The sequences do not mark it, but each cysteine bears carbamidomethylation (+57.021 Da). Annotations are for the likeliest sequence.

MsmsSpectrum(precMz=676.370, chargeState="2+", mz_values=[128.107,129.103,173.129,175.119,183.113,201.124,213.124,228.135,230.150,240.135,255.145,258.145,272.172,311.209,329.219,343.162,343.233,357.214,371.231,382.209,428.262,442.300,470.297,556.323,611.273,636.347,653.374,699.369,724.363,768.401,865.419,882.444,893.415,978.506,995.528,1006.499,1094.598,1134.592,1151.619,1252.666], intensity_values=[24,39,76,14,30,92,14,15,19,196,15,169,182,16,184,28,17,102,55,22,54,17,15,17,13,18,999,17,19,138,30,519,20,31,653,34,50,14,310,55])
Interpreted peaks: a2 = 173.129, y1 = 175.119, b2-H2O = 183.113, b2 = 201.124, internal IN = 228.135, a3 = 230.150, b3-H2O = 240.135, y2-NH3 = 255.145, b3 = 258.145, y2 = 272.172, a4 = 329.219, internal IND = 343.162, b4 = 357.214, internal TGVI = 371.231, internal PQGV = 382.209, y4 = 428.262, a5 = 442.300, b5 = 470.297, y5 = 556.323, y6-NH3 = 636.347, y6 = 653.374, b7 = 699.369, y7 = 768.401, y8-NH3 = 865.419, y8 = 882.444, y9-NH3 = 978.506, y9 = 995.528, y10 = 1094.598, y11-NH3 = 1134.592, y11 = 1151.619, y12 = 1252.666
Shortlist:
1) VTGVINDPQGVPR, 99%
Modified residues: none
Calculated mass: 1350.7256 Da
Intensity explained: 95%
Bonds covered: 11 of 12
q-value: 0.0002
Observed mass: 1350.725 Da

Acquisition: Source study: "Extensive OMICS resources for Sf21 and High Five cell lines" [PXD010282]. Species in the dataset: Spodoptera frugiperda and Trichoplusia ni. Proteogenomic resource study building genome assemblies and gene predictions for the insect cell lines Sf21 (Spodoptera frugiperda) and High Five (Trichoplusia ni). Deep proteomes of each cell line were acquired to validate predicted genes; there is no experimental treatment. The sample: strain: High Five; material: cells; extract: tryptic peptides, high pH reversed-phase prefractionated; method: MaxQuant Andromeda peak list, HCD FTMS. The digest was prepared with trypsin. Peaks come from MaxQuant's processed lists, in which most multiply charged fragments are given as 1+.